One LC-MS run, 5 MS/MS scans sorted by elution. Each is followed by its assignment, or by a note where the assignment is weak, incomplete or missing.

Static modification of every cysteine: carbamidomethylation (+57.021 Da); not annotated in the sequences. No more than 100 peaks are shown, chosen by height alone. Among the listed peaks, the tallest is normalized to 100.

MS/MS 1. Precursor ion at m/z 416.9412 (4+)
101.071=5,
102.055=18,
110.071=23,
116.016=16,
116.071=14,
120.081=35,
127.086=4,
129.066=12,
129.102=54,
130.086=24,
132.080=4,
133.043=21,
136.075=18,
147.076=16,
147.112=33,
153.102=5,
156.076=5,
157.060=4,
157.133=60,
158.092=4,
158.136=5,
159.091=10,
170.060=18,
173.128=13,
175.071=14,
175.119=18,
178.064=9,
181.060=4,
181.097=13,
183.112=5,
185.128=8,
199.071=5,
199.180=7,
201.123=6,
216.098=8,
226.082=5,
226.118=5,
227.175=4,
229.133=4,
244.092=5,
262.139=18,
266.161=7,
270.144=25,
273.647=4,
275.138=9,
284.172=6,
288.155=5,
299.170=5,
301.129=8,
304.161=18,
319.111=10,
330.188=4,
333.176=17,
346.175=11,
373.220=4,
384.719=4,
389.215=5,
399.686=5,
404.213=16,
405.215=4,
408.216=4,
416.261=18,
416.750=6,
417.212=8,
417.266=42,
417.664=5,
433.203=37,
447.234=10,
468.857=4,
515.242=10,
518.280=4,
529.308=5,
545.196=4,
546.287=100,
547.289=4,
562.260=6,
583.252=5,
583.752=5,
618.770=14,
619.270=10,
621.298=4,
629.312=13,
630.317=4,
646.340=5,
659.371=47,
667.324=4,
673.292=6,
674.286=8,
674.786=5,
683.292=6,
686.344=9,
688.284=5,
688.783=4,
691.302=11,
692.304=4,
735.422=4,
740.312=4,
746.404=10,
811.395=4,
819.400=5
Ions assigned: 101.071 immonium Q, 102.055 immonium E, 120.081 immonium F, 129.102 y(1)-H2O, 130.086 y(1)-NH3, 133.043 immonium C(cam), 136.075 immonium Y, 147.112 y(1), 262.139 y(2), 275.138 b(2)-NH3, 333.176 y(3), 346.175 b(3)-NH3, 404.213 y(4), 405.215 y(4) isotope, 515.242 y(5)-NH3, 674.286 y(6)-H2O, 811.395 b(7)
Top candidate: YKAAFTECCQAADK as its M+2 isotope
Match confidence: 0.80

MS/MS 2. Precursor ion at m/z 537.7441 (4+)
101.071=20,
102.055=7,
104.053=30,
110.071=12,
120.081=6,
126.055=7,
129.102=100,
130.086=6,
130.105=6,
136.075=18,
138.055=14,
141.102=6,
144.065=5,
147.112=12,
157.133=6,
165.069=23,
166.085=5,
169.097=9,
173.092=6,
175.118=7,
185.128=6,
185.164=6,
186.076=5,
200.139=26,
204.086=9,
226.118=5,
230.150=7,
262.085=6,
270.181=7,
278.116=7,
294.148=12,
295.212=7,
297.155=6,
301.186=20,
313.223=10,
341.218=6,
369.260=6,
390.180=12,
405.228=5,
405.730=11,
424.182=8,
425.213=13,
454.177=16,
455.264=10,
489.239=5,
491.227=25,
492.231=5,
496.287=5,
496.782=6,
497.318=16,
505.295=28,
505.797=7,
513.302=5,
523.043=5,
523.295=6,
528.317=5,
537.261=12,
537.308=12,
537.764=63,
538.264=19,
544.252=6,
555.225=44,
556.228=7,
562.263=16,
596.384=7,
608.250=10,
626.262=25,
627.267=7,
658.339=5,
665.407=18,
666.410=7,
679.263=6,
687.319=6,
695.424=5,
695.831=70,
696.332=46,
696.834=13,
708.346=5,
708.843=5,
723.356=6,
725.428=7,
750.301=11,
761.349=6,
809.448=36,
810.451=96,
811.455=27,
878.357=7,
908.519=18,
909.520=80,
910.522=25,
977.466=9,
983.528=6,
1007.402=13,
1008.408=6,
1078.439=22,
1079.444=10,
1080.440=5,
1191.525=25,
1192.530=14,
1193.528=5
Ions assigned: 101.071 immonium Q, 102.055 immonium E, 104.053 immonium M, 129.102 y(1)-H2O, 130.086 y(1)-NH3, 130.105 y(1)-H2O isotope, 136.075 immonium Y, 147.112 y(1), 200.139 b(2), 230.150 y(2)-CH4SO, 278.116 y(4)++, 294.148 y(2), 295.212 b(3)-H2O, 313.223 b(3), 390.180 y(3)-CH4SO, 454.177 y(3), 491.227 y(4)-CH4SO, 492.231 y(4)-CH4SO isotope, 513.302 b(5), 555.225 y(4), 556.228 y(4) isotope, 562.263 y(5)-CH4SO, 608.250 y(5)-H2O, 626.262 y(5), 627.267 y(5) isotope, 687.319 b(12)-NH3++, 695.831 b(12)++, 696.332 b(12)++ isotope, 696.834 b(12)++ 2nd isotope, 761.349 b(13)++
Top candidate: AKLAEQAERYDDMATCM(ox)K as its M+1 isotope
Match confidence: 0.99
From protein: 14-3-3 protein theta (YWHAQ, P27348); Location: 10-27

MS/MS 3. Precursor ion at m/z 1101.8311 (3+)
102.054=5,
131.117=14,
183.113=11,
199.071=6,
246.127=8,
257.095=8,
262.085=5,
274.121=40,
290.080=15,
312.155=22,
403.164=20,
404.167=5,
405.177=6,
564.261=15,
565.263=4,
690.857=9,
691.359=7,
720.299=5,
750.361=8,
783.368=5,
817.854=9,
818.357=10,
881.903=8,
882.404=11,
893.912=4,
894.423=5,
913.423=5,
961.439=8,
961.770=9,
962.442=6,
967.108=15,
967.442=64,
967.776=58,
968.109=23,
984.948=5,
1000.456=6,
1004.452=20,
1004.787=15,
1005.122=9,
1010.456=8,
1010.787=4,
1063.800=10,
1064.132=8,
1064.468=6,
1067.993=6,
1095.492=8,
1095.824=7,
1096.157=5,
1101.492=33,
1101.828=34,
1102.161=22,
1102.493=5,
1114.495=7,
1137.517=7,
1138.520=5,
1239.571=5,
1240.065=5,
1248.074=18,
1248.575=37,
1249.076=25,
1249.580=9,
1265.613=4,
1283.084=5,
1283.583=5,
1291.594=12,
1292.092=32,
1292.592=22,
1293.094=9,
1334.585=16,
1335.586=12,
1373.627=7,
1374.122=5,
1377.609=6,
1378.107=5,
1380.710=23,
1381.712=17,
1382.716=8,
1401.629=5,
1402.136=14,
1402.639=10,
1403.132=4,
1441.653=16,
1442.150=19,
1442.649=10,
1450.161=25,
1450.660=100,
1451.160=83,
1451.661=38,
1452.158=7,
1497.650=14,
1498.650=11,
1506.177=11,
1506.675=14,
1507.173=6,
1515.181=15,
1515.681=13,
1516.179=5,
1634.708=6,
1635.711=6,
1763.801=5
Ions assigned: 102.054 immonium E, 246.127 a(2), 274.121 b(2), 403.164 b(3), 404.167 b(3) isotope, 405.177 internal PGYS, 564.261 y(5), 565.263 y(5) isotope, 720.299 b(6), 750.361 y(7), 817.854 y(14)++, 818.357 y(14)++ isotope, 881.903 y(15)++, 882.404 y(15)++ isotope, 893.912 b(15)-H2O++, 913.423 y(8), 967.108 y(25)+++, 967.442 y(25)+++ isotope, 967.776 y(25)+++ 2nd isotope, 968.109 y(25)+++ 3rd isotope, 1000.456 y(9), 1004.452 b(17)-NH3++, 1095.492 p-NH3+++, 1095.824 p-NH3+++ isotope, 1096.157 p-NH3+++ 2nd isotope, 1114.495 y(10), 1239.571 y(21)-NH3++, 1240.065 y(21)-NH3++ isotope, 1248.074 y(21)++, 1248.575 y(21)++ isotope, 1249.076 y(21)++ 2nd isotope, 1249.580 y(21)++ 3rd isotope, 1283.084 y(22)-NH3++, 1283.583 y(22)-NH3++ isotope, 1291.594 y(22)++, 1292.092 y(22)++ isotope, 1292.592 y(22)++ 2nd isotope, 1293.094 y(22)++ 3rd isotope, 1334.585 y(12), 1335.586 y(12) isotope, 1401.629 y(24)++, 1402.136 y(24)++ isotope, 1402.639 y(24)++ 2nd isotope, 1403.132 y(24)++ 3rd isotope, 1441.653 y(25)-NH3++, 1442.150 y(25)-NH3++ isotope, 1442.649 y(25)-NH3++ 2nd isotope, 1450.161 y(25)++, 1450.660 y(25)++ isotope, 1451.160 y(25)++ 2nd isotope, 1451.661 y(25)++ 3rd isotope, 1497.650 y(13), 1498.650 y(13) isotope, 1506.177 y(26)-NH3++, 1506.675 y(26)-NH3++ isotope, 1507.173 y(26)-NH3++ 2nd isotope, 1634.708 y(14), 1635.711 y(14) isotope
Top candidate: ICEPGYSPTYKQDKHYGYNSYSVSNSEK as its M+2 isotope
Match confidence: 0.95
From protein: Cathepsin B (CTSB, P07858); Location: 210-237

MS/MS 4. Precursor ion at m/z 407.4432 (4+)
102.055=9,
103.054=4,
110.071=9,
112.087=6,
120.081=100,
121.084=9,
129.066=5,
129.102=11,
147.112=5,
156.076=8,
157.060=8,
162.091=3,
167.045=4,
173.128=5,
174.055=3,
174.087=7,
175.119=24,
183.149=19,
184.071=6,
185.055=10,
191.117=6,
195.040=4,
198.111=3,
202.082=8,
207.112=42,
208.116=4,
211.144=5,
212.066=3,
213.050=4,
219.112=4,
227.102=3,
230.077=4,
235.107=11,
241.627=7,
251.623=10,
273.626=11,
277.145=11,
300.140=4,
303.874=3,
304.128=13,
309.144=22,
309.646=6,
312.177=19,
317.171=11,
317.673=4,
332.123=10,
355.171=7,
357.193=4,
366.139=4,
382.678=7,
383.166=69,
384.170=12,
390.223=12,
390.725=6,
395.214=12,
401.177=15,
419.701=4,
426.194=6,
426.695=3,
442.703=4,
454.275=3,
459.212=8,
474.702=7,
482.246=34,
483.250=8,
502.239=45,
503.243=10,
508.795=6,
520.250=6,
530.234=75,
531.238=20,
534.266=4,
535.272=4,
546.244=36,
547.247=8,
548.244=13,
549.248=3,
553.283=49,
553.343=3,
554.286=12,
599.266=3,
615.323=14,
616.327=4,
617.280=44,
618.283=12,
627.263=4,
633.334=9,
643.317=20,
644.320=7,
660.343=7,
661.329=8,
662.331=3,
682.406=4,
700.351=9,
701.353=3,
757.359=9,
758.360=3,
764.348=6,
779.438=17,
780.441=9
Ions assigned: 102.055 a(1), 110.071 immonium H, 112.087 immonium R-NH3, 120.081 immonium F, 121.084 immonium F isotope, 174.087 internal NS-CO, 175.119 y(1), 184.071 internal NS-H2O, 191.117 internal FA-CO, 202.082 internal NS, 207.112 internal SF-CO, 208.116 internal SF-CO isotope, 219.112 internal FA, 235.107 internal SF, 241.627 y(4)-CH4SO++, 273.626 y(4)++, 277.145 y(5)-CH4SO++, 300.140 y(5)-H2O++, 309.144 y(5)++, 309.646 y(5)++ isotope, 312.177 y(2), 382.678 y(6)++, 383.166 b(3)-H2O, 384.170 b(3)-H2O isotope, 395.214 y(3)-CH4SO, 401.177 b(3), 426.194 y(7)++, 426.695 y(7)++ isotope, 459.212 y(3), 474.702 y(8)-NH3++, 482.246 y(4)-CH4SO, 483.250 y(4)-CH4SO isotope, 520.250 a(4), 530.234 b(4)-H2O, 531.238 b(4)-H2O isotope, 546.244 y(4), 547.247 y(4) isotope, 548.244 b(4), 549.248 b(4) isotope, 553.283 y(5)-CH4SO, 554.286 y(5)-CH4SO isotope, 599.266 y(5)-H2O, 617.280 y(5), 618.283 y(5) isotope, 633.334 a(5), 643.317 b(5)-H2O, 644.320 b(5)-H2O isotope, 661.329 b(5), 662.331 b(5) isotope, 700.351 y(6)-CH4SO, 701.353 y(6)-CH4SO isotope, 757.359 b(6)-H2O, 758.360 b(6)-H2O isotope, 764.348 y(6)
Top candidate: EDRFLNSFASM(ox)HR as its M+1 isotope
Match confidence: 0.99
From protein: NADH dehydrogenase [ubiquinone] 1 alpha subcomplex subunit 9, mitochondrial (NDUFA9, Q16795); Location: 210-222

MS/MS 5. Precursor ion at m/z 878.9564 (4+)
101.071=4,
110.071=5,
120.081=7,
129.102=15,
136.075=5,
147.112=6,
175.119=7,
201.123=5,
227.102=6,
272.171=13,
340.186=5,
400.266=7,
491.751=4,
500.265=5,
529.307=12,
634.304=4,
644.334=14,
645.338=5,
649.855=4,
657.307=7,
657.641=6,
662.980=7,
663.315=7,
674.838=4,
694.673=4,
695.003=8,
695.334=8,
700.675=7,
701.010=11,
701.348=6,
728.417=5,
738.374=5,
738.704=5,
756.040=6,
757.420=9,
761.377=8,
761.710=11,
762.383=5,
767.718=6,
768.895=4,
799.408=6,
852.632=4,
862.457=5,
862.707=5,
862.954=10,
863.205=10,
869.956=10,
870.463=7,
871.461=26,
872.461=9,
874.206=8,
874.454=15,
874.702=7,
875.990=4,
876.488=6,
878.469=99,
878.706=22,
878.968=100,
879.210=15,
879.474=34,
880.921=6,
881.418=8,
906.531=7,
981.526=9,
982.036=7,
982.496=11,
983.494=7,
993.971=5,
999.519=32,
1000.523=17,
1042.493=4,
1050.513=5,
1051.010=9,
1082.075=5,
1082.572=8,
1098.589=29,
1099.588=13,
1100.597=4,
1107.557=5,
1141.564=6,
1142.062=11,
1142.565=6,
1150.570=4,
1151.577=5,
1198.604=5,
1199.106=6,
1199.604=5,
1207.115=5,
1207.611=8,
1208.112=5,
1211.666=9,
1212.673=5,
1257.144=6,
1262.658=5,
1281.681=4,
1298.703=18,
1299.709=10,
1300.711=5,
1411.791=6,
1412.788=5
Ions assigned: 101.071 a(1), 120.081 immonium F, 175.119 y(1), 201.123 internal LS, 227.102 internal PE, 272.171 y(2), 340.186 internal PEL, 400.266 y(3), 491.751 y(8)-NH3++, 500.265 y(8)++, 529.307 y(4), 644.334 y(5), 645.338 y(5) isotope, 649.855 y(11)++, 662.980 b(17)+++, 663.315 b(17)+++ isotope, 674.838 b(11)++, 700.675 b(18)+++, 701.010 b(18)+++ isotope, 701.348 b(18)+++ 2nd isotope, 738.374 b(19)+++, 738.704 b(19)+++ isotope, 757.420 y(6), 862.457 p-CH4SO++++, 862.707 p-CH4SO++++ isotope, 862.954 p-CH4SO++++ 2nd isotope, 863.205 p-CH4SO++++ 3rd isotope, 871.461 y(7), 872.461 y(7) isotope, 874.206 p-NH3++++, 874.454 p-NH3++++ isotope, 874.702 p-NH3++++ 2nd isotope, 875.990 y(15)++, 876.488 y(15)++ isotope, 880.921 b(15)++, 881.418 b(15)++ isotope, 981.526 y(17)++, 982.496 y(8)-NH3, 983.494 y(8)-NH3 isotope, 993.971 b(17)++, 999.519 y(8), 1000.523 y(8) isotope, 1050.513 b(18)++, 1051.010 b(18)++ isotope, 1098.589 y(9), 1099.588 y(9) isotope, 1100.597 y(9) 2nd isotope, 1141.564 b(20)-H2O++, 1142.062 b(20)-NH3++, 1142.565 b(20)-NH3++ isotope, 1150.570 b(20)++, 1198.604 b(21)-NH3++, 1199.106 b(21)-NH3++ isotope, 1199.604 b(21)-NH3++ 2nd isotope, 1207.115 b(21)++, 1207.611 b(21)++ isotope, 1208.112 b(21)++ 2nd isotope, 1211.666 y(10), 1212.673 y(10) isotope, 1281.681 y(11)-NH3, 1298.703 y(11), 1299.709 y(11) isotope, 1300.711 y(11) 2nd isotope, 1411.791 y(12), 1412.788 y(12) isotope
Top candidate: QM(ox)FRPGKEETKNSPNPELLSLVQNLDEKPR as its M+2 isotope
Match confidence: 0.65
Runners-up: QMFRP(ox)GKEETKNSPNPELLSLVQNLDEKPR as its M+2 isotope (0.35)
The doubt is over which residue is modified.
From protein: Synaptopodin 2-like protein (SYNPO2L, Q9H987); Location: 635-664

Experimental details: Organism of origin: Homo sapiens. The sample: material: right atrium biopsy; clinical group: mitral valve regurgitation; fraction: 12. Enzymatic digestion was performed using trypsin. Mass spectrometer Q Exactive, fragmentation HCD.